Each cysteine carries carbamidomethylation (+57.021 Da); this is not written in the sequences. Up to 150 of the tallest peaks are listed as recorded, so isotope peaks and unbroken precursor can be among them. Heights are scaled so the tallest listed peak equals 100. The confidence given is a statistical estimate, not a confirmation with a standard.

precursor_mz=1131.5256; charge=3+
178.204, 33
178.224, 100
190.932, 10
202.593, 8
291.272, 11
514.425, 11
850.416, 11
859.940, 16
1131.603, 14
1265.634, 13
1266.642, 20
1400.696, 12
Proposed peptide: LGYFPGQCEWIYCPGDAISSVAASEK(+114.04)STGK, 0.50 or LGYFPGQCEWIYCPGDAISSVAASEKSTGK(+114.04), 0.10
Assignments (best match):
ion	m/z
y17^2	859.940
y12	1265.634
y7	850.416

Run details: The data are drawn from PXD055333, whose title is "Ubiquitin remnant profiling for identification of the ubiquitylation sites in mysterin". Sampled organism(s): Homo sapiens. Sample conditions: strain: HEK293T; material: cells; genotype: mysterin ATPase mutant (K2426A/K2775A) overexpression; extract: K-ε-GG ubiquitin remnant peptide enrichment. The protein sample was treated with trypsin for digestion. Note that the data were acquired on Orbitrap Fusion Lumos with HCD fragmentation.